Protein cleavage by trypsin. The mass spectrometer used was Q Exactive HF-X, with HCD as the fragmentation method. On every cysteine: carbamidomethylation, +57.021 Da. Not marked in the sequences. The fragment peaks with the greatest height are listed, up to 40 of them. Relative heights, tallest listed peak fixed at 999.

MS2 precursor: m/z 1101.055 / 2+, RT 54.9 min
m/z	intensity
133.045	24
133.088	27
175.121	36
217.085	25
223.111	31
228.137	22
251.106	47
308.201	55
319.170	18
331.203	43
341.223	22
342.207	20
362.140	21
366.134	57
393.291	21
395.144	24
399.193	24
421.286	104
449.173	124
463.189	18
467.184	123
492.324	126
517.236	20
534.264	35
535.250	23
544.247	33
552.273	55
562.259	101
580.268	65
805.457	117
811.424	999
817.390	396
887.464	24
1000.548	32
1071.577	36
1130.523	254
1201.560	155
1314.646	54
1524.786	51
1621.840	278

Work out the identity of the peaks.
811.424 is y16++ | 817.390 is y8 | 1621.840 is y16 | 1130.523 is y11 | 1201.560 is y12 | 492.324 is int(PPLLA) | 449.173 is b4-H2O | 467.184 is b4 | 421.286 is int(LPPL) | 562.259 is b5-H2O | 580.268 is b5 | 366.134 is b3 | 308.201 is int(LPP) | 552.273 is a5 | 1314.646 is y13 | 1524.786 is y15 | 251.106 is b2 | 175.121 is y1 | 1071.577 is b10 | 1000.548 is b9 | 223.111 is a2 | 217.085 is int(DT) | 887.464 is b8 | 517.236 is y10++

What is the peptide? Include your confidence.
SYDTLPPLLAPTDPGSATNDR
Certainty: 99%
Alternative assignments: -

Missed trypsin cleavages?
No.

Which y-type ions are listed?
y1, y8, y10, y11, y12, y13, y15 and y16.

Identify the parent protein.
2,3-bisphosphoglycerate-dependent phosphoglycerate mutase (gpmA, A0A2R8A334, Carnobacterium divergens), residues 115 to 135.

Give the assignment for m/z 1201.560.
m/z 1201.560 is assigned as y12, that is, the last 12 residues (APTDPGSATNDR), charge 1+.